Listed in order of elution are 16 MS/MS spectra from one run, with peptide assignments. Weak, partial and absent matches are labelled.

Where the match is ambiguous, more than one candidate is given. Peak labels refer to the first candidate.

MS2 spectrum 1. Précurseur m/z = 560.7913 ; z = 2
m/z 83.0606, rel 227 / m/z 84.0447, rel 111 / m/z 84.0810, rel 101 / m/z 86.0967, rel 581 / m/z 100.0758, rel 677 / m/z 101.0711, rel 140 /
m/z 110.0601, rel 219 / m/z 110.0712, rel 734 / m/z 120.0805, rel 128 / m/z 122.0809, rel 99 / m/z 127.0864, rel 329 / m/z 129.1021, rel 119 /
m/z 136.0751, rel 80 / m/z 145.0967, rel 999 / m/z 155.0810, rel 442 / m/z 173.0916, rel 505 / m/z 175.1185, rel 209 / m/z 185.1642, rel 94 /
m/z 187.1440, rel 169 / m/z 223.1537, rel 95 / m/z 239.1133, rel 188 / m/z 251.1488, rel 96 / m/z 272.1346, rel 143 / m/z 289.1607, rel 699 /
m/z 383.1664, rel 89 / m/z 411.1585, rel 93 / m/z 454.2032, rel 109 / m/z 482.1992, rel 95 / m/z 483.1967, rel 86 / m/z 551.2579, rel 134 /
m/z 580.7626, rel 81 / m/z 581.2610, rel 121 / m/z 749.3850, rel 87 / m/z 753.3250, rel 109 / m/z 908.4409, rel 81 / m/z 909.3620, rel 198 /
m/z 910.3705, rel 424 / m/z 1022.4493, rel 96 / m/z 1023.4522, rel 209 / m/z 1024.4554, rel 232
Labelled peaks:
- 86.0967: immonium L/I
- 175.1185: y1
- 749.3850: y6
Leading candidate: VNSASINM[+15.9949]LR
Assignment confidence: toss-up, 55%
Next best: nothing close
Precursor neutral mass: 1119.568 Da

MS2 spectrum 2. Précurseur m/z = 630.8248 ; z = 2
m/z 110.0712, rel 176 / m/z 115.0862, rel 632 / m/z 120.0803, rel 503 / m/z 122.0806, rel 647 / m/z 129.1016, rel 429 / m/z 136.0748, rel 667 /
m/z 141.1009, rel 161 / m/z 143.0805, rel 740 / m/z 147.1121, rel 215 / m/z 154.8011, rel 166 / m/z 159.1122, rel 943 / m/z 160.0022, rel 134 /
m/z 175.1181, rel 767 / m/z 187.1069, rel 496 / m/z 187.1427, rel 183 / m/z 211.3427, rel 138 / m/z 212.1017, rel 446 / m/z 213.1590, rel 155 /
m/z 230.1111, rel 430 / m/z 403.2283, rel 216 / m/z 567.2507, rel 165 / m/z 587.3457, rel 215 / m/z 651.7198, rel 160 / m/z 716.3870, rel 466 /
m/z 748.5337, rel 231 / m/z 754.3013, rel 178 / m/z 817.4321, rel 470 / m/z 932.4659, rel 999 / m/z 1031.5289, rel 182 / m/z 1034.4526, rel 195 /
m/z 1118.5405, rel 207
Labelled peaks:
- 932.4659: y8
- 159.1122: internal SV-CO
- 175.1181: y1
- 143.0805: b2
- 115.0862: a2
- 187.1069: internal SV
- 817.4321: y7
- 716.3870: y6
- 212.1017: b3-H2O
- 230.1111: b3
- 403.2283: y3
- 587.3457: y5
- 1118.5405: y10
- 1031.5289: y9
Leading candidate: AASVDTEAILDR
Assignment confidence: near certain, 99%
Next best: nothing close
Mods: none; Precursor neutral mass: 1259.635 Da

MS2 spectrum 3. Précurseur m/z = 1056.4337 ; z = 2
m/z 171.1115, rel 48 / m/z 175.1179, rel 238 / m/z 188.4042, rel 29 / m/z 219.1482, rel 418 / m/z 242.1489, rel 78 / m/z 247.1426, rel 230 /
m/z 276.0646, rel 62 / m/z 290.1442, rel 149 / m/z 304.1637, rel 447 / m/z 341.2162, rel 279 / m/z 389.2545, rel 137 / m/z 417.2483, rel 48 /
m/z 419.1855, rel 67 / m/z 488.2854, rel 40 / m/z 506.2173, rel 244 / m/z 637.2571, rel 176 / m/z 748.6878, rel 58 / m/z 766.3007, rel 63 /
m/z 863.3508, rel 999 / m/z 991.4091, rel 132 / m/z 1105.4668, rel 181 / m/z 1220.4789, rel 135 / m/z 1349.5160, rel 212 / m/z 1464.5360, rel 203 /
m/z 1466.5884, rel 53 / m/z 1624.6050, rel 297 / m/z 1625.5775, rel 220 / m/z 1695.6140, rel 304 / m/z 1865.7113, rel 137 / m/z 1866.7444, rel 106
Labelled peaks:
- 863.3508: y7
- 304.1637: b3
- 219.1482: a2
- 1695.6140: y14
- 341.2162: internal VGLA
- 506.2173: y4
- 175.1179: y1
- 247.1426: b2
- 1349.5160: y11
- 1464.5360: y12
- 637.2571: y5
- 290.1442: y2
- 389.2545: a4
- 1865.7113: y16
- 1220.4789: y10
- 991.4091: y8
- 242.1489: internal GLA
- 419.1855: y3
- 766.3007: y6
- 276.0646: internal C[+57.0215]D
- 417.2483: b4
- 171.1115: internal GL
- 488.2854: b5
Leading candidate: FVGLAC[+57.0215]DEDNQPEMSEDR
Assignment confidence: near certain, 99%
Next best: nothing close
Mods: carbamidomethylation on C6; Precursor neutral mass: 2110.853 Da

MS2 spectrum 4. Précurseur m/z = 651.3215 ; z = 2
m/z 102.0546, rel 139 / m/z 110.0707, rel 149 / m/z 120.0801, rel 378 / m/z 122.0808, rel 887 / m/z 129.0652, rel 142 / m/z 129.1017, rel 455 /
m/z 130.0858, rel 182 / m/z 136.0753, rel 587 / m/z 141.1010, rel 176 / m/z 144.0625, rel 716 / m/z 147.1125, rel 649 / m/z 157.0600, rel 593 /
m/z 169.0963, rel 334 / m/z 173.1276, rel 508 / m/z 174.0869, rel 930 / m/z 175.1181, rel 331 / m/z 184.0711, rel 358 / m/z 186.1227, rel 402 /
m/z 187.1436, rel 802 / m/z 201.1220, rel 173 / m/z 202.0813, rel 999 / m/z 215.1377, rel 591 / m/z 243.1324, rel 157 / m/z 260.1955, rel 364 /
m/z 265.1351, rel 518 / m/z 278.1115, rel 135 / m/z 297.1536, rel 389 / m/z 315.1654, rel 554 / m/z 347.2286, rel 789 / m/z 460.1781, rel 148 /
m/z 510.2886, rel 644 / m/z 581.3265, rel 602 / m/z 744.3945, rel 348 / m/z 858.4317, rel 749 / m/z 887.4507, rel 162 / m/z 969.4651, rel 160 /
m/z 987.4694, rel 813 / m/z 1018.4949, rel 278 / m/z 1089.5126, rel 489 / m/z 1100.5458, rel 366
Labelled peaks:
- 202.0813: b2
- 174.0869: a2
- 987.4694: y8
- 347.2286: y3
- 858.4317: y7
- 147.1125: y1
- 510.2886: y4
- 581.3265: y5
- 215.1377: internal LE-CO
- 136.0753: immonium Y
- 315.1654: b3
- 173.1276: internal SL-CO
- 129.1017: y1-H2O
- 297.1536: b3-H2O
- 1100.5458: y9
- 260.1955: y2
- 184.0711: b2-H2O
- 744.3945: y6
- 130.0858: y1-NH3
- 201.1220: internal SL
- 969.4651: y8-H2O
- 243.1324: internal LE
- 102.0546: immonium E
- 278.1115: internal NY
Leading candidate: NSLENYAYSLK
Assignment confidence: near certain, 99%
Next best: nothing close
Mods: none; Precursor neutral mass: 1300.628 Da

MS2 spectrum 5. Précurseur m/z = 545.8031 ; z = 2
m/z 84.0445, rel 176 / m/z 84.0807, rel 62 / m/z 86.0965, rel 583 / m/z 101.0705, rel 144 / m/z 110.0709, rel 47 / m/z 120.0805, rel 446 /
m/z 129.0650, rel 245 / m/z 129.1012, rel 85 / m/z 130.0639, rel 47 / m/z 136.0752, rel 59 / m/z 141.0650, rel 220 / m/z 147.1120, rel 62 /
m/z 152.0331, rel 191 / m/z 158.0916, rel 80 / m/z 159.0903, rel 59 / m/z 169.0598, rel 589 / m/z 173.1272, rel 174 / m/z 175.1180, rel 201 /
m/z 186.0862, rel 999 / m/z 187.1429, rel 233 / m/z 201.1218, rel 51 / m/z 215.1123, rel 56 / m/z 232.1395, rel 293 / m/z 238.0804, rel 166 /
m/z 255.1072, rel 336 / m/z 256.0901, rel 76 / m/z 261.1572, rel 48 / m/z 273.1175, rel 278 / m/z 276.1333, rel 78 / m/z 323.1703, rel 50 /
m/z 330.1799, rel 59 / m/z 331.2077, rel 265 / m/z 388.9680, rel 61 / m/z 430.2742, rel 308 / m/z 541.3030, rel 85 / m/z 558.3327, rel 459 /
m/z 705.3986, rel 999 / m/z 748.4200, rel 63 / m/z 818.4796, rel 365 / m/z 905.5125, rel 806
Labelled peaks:
- 705.3986: y6
- 186.0862: b2
- 905.5125: y8
- 169.0598: b2-NH3
- 86.0965: immonium L/I
- 558.3327: y5
- 120.0805: immonium F
- 818.4796: y7
- 255.1072: b3-H2O
- 430.2742: y4
- 232.1395: y2
- 273.1175: b3
- 331.2077: y3
- 175.1180: y1
- 84.0445: immonium Q-NH3
- 173.1272: internal SL-CO
- 101.0705: immonium Q
- 541.3030: y5-NH3
- 158.0916: a2
- 276.1333: internal FQ
- 256.0901: b3-NH3
- 215.1123: y2-NH3
- 201.1218: internal SL
- 261.1572: internal LF
Leading candidate: GQSLFQVVGR
Assignment confidence: near certain, 99%
Next best: nothing close
Mods: none; Precursor neutral mass: 1089.592 Da

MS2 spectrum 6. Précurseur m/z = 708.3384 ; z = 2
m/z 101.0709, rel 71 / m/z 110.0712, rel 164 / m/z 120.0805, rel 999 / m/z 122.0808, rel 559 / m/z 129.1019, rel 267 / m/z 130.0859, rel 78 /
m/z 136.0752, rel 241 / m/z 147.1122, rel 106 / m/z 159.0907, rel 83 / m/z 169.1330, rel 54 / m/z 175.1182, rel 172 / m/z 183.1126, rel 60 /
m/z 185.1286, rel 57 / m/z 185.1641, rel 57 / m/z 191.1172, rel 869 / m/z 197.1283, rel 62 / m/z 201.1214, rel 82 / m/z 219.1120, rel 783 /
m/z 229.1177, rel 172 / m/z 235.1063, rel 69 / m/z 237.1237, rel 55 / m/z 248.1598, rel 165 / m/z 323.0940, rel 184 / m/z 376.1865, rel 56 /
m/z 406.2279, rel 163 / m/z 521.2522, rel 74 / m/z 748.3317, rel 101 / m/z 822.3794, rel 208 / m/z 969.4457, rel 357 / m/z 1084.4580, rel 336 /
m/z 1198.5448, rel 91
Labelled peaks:
- 120.0805: immonium F
- 191.1172: a2
- 219.1120: b2
- 969.4457: y9
- 129.1019: y1-H2O
- 822.3794: y8
- 229.1177: internal LD
- 248.1598: y2
- 406.2279: y4
- 147.1122: y1
- 201.1214: internal LD-CO
- 130.0859: y1-NH3
- 521.2522: y5
- 376.1865: internal FLD
Leading candidate: AFLDFDSVDSATK
Assignment confidence: near certain, 99%
Next best: nothing close
Mods: none; Precursor neutral mass: 1414.662 Da

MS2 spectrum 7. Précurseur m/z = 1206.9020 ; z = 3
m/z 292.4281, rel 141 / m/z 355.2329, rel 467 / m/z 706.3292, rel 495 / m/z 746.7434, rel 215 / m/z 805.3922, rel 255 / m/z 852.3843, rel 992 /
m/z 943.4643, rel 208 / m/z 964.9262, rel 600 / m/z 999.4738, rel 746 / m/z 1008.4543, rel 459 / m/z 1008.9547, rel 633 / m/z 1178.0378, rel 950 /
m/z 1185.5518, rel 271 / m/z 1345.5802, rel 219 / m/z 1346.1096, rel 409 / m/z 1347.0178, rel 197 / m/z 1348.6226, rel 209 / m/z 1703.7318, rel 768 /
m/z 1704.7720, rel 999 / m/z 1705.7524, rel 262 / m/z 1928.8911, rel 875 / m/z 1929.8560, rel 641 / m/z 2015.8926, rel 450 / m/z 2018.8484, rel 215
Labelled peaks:
- 852.3843: y14^2+
- 1178.0378: y20^2+
- 1928.8911: y16
- 1703.7318: y14
- 999.4738: y9
- 1008.9547: y17^2+ isotope
- 964.9262: y16^2+
- 706.3292: y6
- 355.2329: b3
- 1008.4543: y17^2+
- 2015.8926: y17
- 1185.5518: y10
- 805.3922: y7
- 1345.5802: y23^2+
- 1348.6226: y11
Leading candidate: ILQASTSEVYGDPEISPQPEEYWGHVNC[+57.0215]TGVR
Assignment confidence: very likely, 90%
Next best: nothing close
Mods: carbamidomethylation on C28; Precursor neutral mass: 3617.684 Da

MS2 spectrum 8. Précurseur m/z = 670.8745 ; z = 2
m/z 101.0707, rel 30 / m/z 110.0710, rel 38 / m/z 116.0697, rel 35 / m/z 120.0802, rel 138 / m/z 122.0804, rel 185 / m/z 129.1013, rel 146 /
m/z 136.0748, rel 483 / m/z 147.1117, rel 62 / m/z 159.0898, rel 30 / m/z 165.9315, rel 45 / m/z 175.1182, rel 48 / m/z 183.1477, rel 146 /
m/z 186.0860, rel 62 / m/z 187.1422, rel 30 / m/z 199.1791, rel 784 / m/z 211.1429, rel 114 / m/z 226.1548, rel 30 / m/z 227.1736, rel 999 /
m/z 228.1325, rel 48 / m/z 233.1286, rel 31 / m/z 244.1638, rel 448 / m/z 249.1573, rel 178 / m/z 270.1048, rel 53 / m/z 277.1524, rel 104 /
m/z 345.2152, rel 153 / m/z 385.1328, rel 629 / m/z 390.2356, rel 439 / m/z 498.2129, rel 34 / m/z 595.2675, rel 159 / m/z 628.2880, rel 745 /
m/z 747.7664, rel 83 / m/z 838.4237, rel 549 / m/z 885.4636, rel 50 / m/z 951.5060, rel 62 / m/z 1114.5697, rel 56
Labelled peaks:
- 227.1736: b2
- 199.1791: a2
- 628.2880: y6
- 385.1328: internal PGDD
- 838.4237: y8
- 136.0748: immonium Y
- 244.1638: y2
- 390.2356: b3
- 249.1573: internal IY-CO
- 595.2675: internal PLPGDD
- 129.1013: y1-H2O
- 183.1477: internal LP-CO
- 211.1429: internal LP
- 277.1524: internal IY
- 951.5060: y9
- 147.1117: y1
- 1114.5697: y10
- 270.1048: internal PGD
- 226.1548: y2-H2O
Leading candidate: IIYLPLPGDDPK
Assignment confidence: near certain, 99%
Next best: nothing close
Mods: none; Precursor neutral mass: 1339.734 Da

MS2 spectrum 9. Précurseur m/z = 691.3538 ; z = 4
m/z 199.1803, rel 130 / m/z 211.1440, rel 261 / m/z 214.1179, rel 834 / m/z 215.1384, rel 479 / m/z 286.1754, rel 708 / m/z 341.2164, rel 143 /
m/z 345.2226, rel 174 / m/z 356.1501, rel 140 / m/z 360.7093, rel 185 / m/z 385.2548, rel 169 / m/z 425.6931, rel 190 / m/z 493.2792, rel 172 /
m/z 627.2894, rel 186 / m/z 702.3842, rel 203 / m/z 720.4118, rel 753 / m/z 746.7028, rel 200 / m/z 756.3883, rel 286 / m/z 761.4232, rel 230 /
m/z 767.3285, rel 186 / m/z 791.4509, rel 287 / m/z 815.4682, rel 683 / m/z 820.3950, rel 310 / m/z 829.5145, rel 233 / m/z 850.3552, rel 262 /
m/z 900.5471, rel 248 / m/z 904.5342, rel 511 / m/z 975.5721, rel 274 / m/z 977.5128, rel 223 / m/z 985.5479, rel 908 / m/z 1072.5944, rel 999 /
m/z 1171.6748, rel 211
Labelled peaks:
- 214.1179: internal AAA
- 720.4118: y6
- 904.5342: y8
- 791.4509: y7
- 975.5721: y9
- 767.3285: b8
- 360.7093: y6^2+
- 385.2548: y3
Leading candidate: AEHAASAETAYTAATQAAAALAPTHPIR
Assignment confidence: toss-up, 60%
Next best: nothing close
Precursor neutral mass: 2761.386 Da

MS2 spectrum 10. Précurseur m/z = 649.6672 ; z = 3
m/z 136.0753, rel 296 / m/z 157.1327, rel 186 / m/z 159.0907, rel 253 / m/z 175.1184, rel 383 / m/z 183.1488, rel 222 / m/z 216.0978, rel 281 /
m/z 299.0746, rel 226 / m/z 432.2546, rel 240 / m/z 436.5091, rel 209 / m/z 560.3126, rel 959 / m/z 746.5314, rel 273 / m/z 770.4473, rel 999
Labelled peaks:
- 770.4473: y8
- 560.3126: y6
- 175.1184: y1
- 136.0753: immonium Y
- 216.0978: b3
- 159.0907: immonium W
- 432.2546: y4
Leading candidate: GASVYTHWFQPLGASGLR
Assignment confidence: very likely, 90%
Next best: nothing close
Mods: none; Precursor neutral mass: 1945.980 Da

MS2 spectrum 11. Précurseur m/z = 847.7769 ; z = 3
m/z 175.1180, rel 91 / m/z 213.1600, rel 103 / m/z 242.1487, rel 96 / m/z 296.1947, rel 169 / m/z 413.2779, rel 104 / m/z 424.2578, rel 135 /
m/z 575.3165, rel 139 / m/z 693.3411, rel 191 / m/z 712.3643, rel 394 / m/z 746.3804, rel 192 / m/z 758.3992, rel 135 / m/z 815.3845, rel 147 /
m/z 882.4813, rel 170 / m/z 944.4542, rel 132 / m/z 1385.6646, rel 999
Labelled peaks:
- 1385.6646: y12
- 712.3643: y6
- 693.3411: y12^2+
- 882.4813: y8
- 296.1947: b3-H2O
- 575.3165: y5
- 944.4542: y17^2+
- 413.2779: b4
- 213.1600: internal LV
- 242.1487: internal VAA
- 175.1180: y1
Leading candidate: LSLVAAVATGC[+57.0215]LPNYEAVHTEGIR
Assignment confidence: very likely, 90%
Next best: nothing close
Mods: carbamidomethylation on C11; Precursor neutral mass: 2540.309 Da

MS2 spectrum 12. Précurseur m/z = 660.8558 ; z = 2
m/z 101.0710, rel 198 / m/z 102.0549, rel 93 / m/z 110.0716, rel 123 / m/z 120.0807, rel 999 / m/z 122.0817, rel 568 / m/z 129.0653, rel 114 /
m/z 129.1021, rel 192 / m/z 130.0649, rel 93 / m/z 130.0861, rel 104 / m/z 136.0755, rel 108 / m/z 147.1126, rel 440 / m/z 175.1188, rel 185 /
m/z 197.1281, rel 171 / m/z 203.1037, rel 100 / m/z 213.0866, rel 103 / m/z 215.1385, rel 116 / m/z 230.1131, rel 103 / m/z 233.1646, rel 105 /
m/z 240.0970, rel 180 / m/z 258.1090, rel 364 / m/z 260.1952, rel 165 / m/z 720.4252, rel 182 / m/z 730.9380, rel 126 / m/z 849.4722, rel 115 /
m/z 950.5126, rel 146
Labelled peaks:
- 120.0807: immonium F
- 147.1126: y1
- 258.1090: b2
- 101.0710: a1
- 129.1021: y1-H2O
- 720.4252: y6
- 240.0970: b2-H2O
- 197.1281: internal LT-H2O
- 260.1952: y2
- 950.5126: y8
- 215.1385: internal LT
- 849.4722: y7
- 130.0861: y1-NH3
- 230.1131: a2
- 102.0549: immonium E
Leading candidate: QELTEVVDFLK
Assignment confidence: near certain, 99%
Next best: nothing close
Mods: none; Precursor neutral mass: 1319.697 Da

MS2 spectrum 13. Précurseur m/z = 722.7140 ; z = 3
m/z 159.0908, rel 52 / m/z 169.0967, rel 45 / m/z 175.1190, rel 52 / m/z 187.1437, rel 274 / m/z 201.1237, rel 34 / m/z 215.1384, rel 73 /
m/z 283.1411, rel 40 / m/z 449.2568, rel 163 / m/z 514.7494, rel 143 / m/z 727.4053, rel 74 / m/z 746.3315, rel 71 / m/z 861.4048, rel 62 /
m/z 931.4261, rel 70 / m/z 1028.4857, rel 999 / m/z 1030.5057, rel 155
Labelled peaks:
- 1028.4857: y8
- 187.1437: internal LT-CO
- 514.7494: y8^2+
- 727.4053: b7
- 215.1384: internal LT
- 175.1190: y1
Leading candidate: GIINDLTAVQLDMKEHNVR
Assignment confidence: toss-up, 60%
Next best: nothing close
Precursor neutral mass: 2165.120 Da

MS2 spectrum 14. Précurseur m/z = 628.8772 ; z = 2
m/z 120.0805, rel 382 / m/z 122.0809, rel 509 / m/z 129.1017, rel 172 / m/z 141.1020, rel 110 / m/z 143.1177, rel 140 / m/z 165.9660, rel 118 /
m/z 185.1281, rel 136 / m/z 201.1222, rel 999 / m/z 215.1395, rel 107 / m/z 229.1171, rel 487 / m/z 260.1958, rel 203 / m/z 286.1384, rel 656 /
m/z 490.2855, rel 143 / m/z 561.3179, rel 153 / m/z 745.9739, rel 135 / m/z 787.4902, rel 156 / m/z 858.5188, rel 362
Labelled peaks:
- 201.1222: a2
- 286.1384: b3
- 229.1171: b2
- 858.5188: y8
- 260.1958: y2
- 129.1017: y1-H2O
- 787.4902: y7
- 561.3179: y5
- 490.2855: y4
- 185.1281: internal LA
Leading candidate: DLGLALLATELK
Assignment confidence: near certain, 99%
Next best: nothing close
Mods: none; Precursor neutral mass: 1255.740 Da

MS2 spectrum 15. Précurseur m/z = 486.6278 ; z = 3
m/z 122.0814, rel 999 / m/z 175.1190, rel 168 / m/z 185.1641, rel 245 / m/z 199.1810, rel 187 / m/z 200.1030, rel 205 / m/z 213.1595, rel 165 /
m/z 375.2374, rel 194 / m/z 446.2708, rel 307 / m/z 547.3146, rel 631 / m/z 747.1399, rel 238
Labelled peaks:
- 547.3146: y5
- 446.2708: y4
- 185.1641: a2
- 200.1030: internal AQ
- 375.2374: y3
- 175.1190: y1
- 213.1595: b2
Leading candidate: LVAQVISSLTASLR
Assignment confidence: very likely, 85%
Next best: nothing close
Mods: none; Precursor neutral mass: 1456.862 Da

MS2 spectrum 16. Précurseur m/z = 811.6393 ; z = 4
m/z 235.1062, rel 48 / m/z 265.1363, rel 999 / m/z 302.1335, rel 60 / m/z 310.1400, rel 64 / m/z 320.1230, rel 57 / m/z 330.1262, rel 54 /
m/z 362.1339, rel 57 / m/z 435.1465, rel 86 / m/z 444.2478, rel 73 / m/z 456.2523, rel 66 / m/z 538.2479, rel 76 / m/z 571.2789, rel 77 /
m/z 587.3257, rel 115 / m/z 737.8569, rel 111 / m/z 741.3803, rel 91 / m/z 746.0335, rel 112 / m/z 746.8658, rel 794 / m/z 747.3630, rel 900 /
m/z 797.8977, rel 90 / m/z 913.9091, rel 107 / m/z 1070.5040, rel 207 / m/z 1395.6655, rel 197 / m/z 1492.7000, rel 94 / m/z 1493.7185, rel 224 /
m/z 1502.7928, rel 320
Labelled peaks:
- 747.3630: y14^2+ isotope
- 746.8658: y14^2+
- 1070.5040: y10
- 1395.6655: y13
- 737.8569: y14-H2O^2+
- 1492.7000: y14
- 741.3803: y7
- 435.1465: b4
- 571.2789: y5
- 538.2479: internal PPDLD
- 456.2523: y4
- 310.1400: internal PPD
- 302.1335: internal AET
- 320.1230: b3
- 330.1262: internal DDV
Leading candidate: GFDDVLAEAQALGYAETPPDLDVDGIDTAHK
Assignment confidence: very likely, 90%
Next best: nothing close
Mods: none; Precursor neutral mass: 3242.528 Da

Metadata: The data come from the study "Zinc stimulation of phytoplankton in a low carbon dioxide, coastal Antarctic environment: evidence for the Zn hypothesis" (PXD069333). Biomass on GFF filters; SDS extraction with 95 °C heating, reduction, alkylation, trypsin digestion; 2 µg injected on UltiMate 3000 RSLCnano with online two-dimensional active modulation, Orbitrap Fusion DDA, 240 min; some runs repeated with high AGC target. Experimental condition: organism: marine phytoplankton community (marine metagenome); material: seawater particulate biomass on GFF filter; setting: coastal Antarctic surface ocean, shipboard incubation. Protease used: trypsin. Data acquired on Orbitrap Fusion.